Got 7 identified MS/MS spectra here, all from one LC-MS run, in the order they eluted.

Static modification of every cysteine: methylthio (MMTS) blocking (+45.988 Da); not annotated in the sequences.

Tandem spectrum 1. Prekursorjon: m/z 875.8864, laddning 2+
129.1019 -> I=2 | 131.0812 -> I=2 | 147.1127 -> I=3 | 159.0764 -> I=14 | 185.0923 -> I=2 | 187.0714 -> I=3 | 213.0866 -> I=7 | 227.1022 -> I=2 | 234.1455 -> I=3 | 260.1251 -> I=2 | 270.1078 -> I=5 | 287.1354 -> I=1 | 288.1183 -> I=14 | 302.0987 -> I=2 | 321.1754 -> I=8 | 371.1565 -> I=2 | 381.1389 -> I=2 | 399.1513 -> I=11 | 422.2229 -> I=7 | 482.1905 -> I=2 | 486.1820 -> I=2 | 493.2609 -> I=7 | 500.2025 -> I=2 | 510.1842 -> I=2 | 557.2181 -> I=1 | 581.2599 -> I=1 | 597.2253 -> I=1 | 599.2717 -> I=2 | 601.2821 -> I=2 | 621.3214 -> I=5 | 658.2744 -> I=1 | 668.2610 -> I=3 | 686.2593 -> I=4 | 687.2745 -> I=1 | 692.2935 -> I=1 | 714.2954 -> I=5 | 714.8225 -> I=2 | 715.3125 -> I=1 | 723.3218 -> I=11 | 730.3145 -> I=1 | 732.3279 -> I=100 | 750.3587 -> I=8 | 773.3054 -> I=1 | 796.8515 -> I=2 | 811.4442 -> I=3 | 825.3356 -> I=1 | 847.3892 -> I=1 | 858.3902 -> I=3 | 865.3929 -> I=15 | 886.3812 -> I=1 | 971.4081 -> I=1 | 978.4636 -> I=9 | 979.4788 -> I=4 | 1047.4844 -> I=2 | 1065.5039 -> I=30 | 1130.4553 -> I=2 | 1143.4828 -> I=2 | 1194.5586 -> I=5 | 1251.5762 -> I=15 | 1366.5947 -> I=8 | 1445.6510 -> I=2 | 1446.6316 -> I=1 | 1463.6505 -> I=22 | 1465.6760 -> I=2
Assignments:
m/z 147.1127: y1 +K
m/z 234.1455: y2 +S
m/z 321.1754: y3 +S
m/z 422.2229: y4 +T
m/z 493.2609: y5 +A
m/z 621.3214: y6 +Q
m/z 750.3587: y7 +E
m/z 865.3929: y8 +D
m/z 978.4636: y9 +L
m/z 1065.5039: y10 +S
m/z 1194.5586: y11 +E
m/z 1251.5762: y12 +G
m/z 1366.5947: y13 +D
m/z 1463.6505: y14 +P
m/z 732.3279: y14++
m/z 796.8515: y15++ +E
m/z 159.0764: b2 +TG
m/z 288.1183: b3 +E
m/z 500.2025: b5 +PD
m/z 557.2181: b6 +G
m/z 686.2593: b7 +E
m/z 773.3054: b8 +S
m/z 886.3812: b9 +L
m/z 1130.4553: b11 +DE
m/z 129.1019: y1-H2O
m/z 847.3892: y8-H2O
m/z 1047.4844: y10-H2O
m/z 1445.6510: y14-H2O
m/z 1446.6316: y14-NH3
m/z 723.3218: y14-H2O++
m/z 270.1078: b3-H2O
m/z 482.1905: b5-H2O
m/z 668.2610: b7-H2O
m/z 131.0812: a2
m/z 260.1251: a3
m/z 185.0923: PD-CO internal
m/z 187.0714: GE internal
m/z 213.0866: PD internal
m/z 227.1022: EP internal
m/z 302.0987: DGE internal
m/z 399.1513: GEPD internal
m/z 486.1820: PDGES internal
Possible identities:
1) TGEPDGESLDEQATSSK - high
Elemental formula: C69H111N19O34
From protein: CDC42 effector protein (Rho GTPase binding) 4 (Predicted), isoform CRA_a (Cdc42ep4, A0A8I5Y758)
Measured neutral mass: 1749.758 Da

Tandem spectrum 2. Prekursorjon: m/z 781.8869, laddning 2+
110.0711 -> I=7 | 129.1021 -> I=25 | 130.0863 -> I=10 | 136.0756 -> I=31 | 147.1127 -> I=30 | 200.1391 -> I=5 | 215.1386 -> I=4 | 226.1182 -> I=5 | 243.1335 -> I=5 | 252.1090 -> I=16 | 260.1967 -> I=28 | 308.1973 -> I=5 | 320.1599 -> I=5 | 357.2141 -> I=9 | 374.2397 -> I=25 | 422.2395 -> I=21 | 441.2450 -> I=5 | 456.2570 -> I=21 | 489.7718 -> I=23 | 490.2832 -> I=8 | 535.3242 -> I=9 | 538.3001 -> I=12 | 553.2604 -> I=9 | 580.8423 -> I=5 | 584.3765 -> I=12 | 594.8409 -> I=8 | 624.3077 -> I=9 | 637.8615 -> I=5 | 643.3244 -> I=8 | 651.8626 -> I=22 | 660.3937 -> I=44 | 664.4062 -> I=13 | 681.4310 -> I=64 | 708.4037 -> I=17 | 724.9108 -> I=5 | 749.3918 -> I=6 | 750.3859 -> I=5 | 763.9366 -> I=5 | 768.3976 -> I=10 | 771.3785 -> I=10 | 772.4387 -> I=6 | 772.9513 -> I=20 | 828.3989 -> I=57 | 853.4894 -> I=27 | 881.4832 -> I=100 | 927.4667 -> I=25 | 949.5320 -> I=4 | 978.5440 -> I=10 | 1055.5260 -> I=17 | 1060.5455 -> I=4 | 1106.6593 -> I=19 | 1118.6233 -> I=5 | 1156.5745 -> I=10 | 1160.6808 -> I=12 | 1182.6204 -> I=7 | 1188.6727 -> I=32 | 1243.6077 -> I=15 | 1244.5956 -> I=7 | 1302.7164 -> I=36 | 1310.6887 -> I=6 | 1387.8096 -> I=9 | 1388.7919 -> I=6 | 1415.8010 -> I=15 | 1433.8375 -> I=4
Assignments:
m/z 624.3077: y6
m/z 771.3785: y7 +F
m/z 828.3989: y8 +G
m/z 927.4667: y9 +V
m/z 1055.5260: y10 +Q
m/z 1156.5745: y11 +T
m/z 1243.6077: y12 +S
m/z 320.1599: b3 +GVY
m/z 129.1021: a2
m/z 136.0756: immonium Y
Possible identities:
1) GVYSTQVGFAGGYTR - high
Elemental formula: C70H103N19O22
From protein: Mitochondrial peptide methionine sulfoxide reductase (Msra, Q923M1)
Measured neutral mass: 1561.759 Da
Looks chimeric with: IEGRPGASLPPLNLK, charge 2, m/z 781.46; its peaks: y1 147.1127, b2 243.1335, y2 260.1967, y3 374.2397, b4 456.2570, y5 584.3765, y6 681.4310, b8 768.3976, b9 881.4832, y11 1106.6593, b12 1188.6727, b13 1302.7164, b14 1415.8010

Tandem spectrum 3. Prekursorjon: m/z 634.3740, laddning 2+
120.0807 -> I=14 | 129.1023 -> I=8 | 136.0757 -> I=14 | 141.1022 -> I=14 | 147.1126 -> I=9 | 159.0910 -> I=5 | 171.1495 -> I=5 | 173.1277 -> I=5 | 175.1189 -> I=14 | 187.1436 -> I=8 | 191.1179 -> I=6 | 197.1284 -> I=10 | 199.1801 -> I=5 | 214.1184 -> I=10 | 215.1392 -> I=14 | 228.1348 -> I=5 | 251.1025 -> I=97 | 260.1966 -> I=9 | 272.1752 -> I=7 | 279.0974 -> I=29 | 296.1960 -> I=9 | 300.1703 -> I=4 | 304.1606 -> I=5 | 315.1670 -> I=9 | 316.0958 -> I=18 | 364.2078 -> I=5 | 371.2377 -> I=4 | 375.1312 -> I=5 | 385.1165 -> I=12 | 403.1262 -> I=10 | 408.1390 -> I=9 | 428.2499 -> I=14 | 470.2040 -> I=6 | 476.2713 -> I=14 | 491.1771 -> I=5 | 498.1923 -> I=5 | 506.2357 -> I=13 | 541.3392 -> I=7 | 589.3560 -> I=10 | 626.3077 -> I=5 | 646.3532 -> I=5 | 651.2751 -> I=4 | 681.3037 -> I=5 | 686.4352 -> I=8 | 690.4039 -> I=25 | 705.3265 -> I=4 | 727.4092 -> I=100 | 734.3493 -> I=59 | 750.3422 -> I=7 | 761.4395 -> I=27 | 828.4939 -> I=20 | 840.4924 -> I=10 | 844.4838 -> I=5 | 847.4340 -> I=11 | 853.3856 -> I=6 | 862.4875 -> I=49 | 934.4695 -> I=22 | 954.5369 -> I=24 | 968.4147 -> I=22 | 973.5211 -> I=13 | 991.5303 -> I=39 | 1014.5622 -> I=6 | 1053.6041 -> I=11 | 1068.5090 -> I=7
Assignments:
m/z 175.1189: y1 +R
m/z 371.2377: y3 +PV
m/z 727.4092: y7
m/z 364.2078: y7++
m/z 840.4924: y8 +L
m/z 954.5369: y9 +N
m/z 1053.6041: y10 +V
m/z 215.1392: b2 +IT
m/z 428.2499: b4 +VN
m/z 541.3392: b5 +L
m/z 197.1284: b2-H2O
m/z 296.1960: b3-H2O
m/z 187.1436: a2
m/z 315.1670: TVN internal
Possible identities:
1) ITVNLPASTPVR - high
Elemental formula: C56H98N16O17
Measured neutral mass: 1266.733 Da
Looks chimeric with: DYETATLSEIK, charge 2, m/z 635.32; its peaks: y1 147.1126, y2 260.1966, b2 279.0974, b3 408.1390, y4 476.2713, y5 589.3560, y6 690.4039, y7 761.4395, y8 862.4875, y9 991.5303

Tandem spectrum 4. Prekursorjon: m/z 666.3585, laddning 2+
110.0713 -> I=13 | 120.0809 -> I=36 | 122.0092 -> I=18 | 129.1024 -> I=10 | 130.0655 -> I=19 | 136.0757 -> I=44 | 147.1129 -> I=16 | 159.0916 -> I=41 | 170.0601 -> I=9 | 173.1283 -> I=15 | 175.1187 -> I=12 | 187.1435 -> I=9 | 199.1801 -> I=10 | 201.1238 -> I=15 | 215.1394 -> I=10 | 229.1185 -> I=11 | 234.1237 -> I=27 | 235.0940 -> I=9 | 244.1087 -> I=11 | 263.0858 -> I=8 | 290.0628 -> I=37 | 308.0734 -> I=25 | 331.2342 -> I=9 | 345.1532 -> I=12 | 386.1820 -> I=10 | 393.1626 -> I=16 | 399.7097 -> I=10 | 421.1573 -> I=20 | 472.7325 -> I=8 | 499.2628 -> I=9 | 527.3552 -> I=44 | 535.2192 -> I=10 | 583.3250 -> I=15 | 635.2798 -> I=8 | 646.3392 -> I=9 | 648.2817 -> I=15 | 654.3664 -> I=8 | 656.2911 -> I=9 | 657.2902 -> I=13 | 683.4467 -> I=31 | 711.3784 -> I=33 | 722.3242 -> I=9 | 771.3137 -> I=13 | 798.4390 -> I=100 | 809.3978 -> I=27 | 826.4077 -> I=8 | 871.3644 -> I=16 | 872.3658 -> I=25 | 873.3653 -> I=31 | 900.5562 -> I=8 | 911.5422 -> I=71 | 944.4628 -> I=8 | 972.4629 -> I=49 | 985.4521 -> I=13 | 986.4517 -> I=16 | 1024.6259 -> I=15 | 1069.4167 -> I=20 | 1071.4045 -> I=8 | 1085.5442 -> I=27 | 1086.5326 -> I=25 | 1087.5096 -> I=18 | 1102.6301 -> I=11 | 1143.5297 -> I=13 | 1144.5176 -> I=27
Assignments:
m/z 147.1129: y1 +K
m/z 331.2342: y3 +AL
m/z 527.3552: y5 +PV
m/z 683.4467: y7 +GV
m/z 308.0734: b3 +ASC
m/z 421.1573: b4 +L
m/z 129.1024: y1-H2O
m/z 290.0628: b3-H2O
m/z 393.1626: a4
Possible identities:
1) ASCLLDGVPVALK - high
Elemental formula: C58H102N14O17S2
From protein: Serine/threonine-protein kinase Nek7 (Nek7, D3ZBE5)
Measured neutral mass: 1330.702 Da

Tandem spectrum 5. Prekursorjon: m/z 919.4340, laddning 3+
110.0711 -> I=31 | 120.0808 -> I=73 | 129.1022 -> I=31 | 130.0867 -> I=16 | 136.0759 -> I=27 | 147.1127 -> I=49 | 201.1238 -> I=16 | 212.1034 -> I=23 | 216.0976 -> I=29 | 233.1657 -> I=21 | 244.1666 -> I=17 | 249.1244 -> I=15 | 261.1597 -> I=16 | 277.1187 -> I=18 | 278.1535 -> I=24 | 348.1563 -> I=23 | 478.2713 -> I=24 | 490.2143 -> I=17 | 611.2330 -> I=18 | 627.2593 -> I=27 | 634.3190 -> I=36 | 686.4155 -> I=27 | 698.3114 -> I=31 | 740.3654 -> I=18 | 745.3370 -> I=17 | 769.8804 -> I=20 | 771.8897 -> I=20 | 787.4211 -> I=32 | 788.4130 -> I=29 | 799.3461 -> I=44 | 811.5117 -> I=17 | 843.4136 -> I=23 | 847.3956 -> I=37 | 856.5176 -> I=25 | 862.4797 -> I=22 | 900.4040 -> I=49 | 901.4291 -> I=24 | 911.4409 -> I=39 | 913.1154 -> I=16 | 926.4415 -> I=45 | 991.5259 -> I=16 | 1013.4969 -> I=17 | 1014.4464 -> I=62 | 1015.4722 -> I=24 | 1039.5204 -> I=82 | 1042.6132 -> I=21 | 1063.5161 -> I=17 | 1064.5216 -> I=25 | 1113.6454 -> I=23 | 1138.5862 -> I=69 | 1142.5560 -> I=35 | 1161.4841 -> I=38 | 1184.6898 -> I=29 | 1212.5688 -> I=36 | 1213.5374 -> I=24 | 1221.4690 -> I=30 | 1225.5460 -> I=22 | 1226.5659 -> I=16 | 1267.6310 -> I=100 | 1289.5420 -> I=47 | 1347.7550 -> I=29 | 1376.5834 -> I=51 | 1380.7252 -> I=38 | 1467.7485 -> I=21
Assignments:
m/z 147.1127: y1 +K
m/z 278.1535: y2 +M
m/z 478.2713: y4 +SL
m/z 627.2593: y5 +C
m/z 698.3114: y6 +A
m/z 799.3461: y7 +T
m/z 900.4040: y8 +T
m/z 1014.4464: y9 +N
m/z 1161.4841: y10 +M(ox)
m/z 1289.5420: y12 +GA
m/z 1376.5834: y13 +S
m/z 745.3370: y14++ +L
m/z 277.1187: b2 +FE
m/z 348.1563: b3 +A
m/z 740.3654: b7
m/z 926.4415: b9 +DA
m/z 1039.5204: b10 +L
m/z 1138.5862: b11 +V
m/z 1267.6310: b12 +E
m/z 634.3190: b12++
m/z 1380.7252: b13 +L
m/z 1467.7485: b14 +S
m/z 129.1022: y1-H2O
m/z 130.0867: y1-NH3
m/z 1225.5460: y12-CH4SO
m/z 249.1244: a2
m/z 201.1238: LS internal
m/z 216.0976: NT internal
m/z 110.0711: immonium H
m/z 120.0808: immonium F
Possible identities:
1) FEALAAHDALVELSGAM(ox)NTTACSLMK - high
Elemental formula: C116H190N30O39S4
From protein: Fumarate hydratase, mitochondrial (Fh, P14408)
Measured neutral mass: 2755.280 Da

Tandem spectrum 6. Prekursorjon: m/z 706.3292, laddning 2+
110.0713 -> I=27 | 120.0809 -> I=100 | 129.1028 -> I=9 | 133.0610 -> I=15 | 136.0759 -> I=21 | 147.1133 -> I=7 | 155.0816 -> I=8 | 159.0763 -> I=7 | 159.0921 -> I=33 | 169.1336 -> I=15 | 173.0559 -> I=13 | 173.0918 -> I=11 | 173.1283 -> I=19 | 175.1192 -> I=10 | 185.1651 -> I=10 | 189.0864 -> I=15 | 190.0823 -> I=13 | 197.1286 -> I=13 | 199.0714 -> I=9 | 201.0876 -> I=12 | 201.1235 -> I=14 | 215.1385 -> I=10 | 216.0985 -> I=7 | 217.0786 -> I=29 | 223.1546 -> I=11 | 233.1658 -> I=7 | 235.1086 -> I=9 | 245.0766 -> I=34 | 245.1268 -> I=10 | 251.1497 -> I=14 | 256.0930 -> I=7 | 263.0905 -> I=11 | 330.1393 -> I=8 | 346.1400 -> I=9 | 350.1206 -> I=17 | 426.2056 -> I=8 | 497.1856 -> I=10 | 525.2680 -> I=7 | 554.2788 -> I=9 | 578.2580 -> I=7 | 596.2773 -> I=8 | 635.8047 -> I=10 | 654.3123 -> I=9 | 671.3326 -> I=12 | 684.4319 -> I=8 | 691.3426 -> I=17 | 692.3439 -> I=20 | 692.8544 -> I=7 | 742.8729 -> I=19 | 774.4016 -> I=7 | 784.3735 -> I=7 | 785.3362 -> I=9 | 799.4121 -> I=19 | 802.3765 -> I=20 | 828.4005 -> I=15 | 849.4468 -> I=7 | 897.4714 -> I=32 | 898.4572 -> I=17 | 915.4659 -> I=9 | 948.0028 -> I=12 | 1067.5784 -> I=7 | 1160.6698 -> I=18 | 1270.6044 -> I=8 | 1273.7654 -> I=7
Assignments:
m/z 263.0905: y2 +ED
m/z 350.1206: y3 +S
m/z 497.1856: y4 +F
m/z 216.0985: b2 +QS
m/z 330.1393: b3 +N
m/z 671.3326: b6 +LVE
m/z 802.3765: b7 +M
m/z 915.4659: b8 +I
m/z 245.0766: y2-H2O
m/z 199.0714: b2-NH3
m/z 426.2056: b4-NH3
m/z 525.2680: b5-NH3
m/z 654.3123: b6-NH3
m/z 784.3735: b7-H2O
m/z 785.3362: b7-NH3
m/z 120.0809: immonium F
Possible identities:
1) QSNLVEMIFSED - high
Elemental formula: C60H94N14O23S
From protein: Thioredoxin domain-containing protein 17 (Txndc17, B0K010)
Measured neutral mass: 1410.644 Da

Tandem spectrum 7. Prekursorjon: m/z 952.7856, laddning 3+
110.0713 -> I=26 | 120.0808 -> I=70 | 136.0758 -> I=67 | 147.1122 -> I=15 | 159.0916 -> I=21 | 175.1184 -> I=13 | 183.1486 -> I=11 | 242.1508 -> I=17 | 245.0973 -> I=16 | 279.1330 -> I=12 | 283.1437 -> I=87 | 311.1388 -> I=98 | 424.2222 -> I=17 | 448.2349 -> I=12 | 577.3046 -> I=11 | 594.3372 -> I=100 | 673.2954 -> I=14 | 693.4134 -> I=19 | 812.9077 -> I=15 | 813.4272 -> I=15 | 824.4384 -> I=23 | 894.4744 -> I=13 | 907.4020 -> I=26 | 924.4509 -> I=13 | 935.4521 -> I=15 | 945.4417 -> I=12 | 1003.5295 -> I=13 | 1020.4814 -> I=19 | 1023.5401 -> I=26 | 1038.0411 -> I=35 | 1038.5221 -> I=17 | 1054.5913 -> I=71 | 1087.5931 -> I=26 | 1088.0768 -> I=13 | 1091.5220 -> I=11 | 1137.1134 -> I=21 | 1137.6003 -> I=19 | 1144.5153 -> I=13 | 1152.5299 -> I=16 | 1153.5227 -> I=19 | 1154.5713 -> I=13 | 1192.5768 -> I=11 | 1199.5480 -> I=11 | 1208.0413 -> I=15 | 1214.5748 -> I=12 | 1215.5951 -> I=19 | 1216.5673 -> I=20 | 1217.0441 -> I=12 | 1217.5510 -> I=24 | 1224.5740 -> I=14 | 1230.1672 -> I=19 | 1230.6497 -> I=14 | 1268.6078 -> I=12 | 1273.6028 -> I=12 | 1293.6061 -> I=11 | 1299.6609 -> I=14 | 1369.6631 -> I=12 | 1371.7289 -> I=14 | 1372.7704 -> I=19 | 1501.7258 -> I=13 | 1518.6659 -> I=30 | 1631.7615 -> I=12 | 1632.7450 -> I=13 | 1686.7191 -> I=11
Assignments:
m/z 175.1184: y1 +R
m/z 673.2954: y5
m/z 907.4020: y7 +SF
m/z 1020.4814: y8 +L
m/z 1091.5220: y9 +A
m/z 1192.5768: y10 +T
m/z 1293.6061: y11 +T
m/z 1686.7191: y14 +PCF
m/z 120.0808: immonium F
m/z 136.0758: immonium Y
Possible identities:
1) VISTGVQAGIPM(ox)PCFTTALSFYDGYR - fairly high
Elemental formula: C128H194N30O38S3
Measured neutral mass: 2855.335 Da
Looks chimeric with: FYIQGGDWGSLICTNMAQMVPNHVK, charge 3, m/z 952.44; its peaks: y1 147.1122, b2 311.1388, b3 424.2222, y5 594.3372, y9 1023.5401, b11 1224.5740, y13 1518.6659, y14 1631.7615

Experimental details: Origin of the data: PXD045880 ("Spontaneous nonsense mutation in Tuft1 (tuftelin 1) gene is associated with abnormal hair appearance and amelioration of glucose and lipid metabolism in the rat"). Source organism: Rattus norvegicus. Conditions of this sample: strain: BXH6 recombinant inbred; material: liver; genotype: Tuft1 nonsense mutant. Protease for the digest: trypsin. Fragmentation was carried out by HCD, with Orbitrap Exploris 480 as the instrument.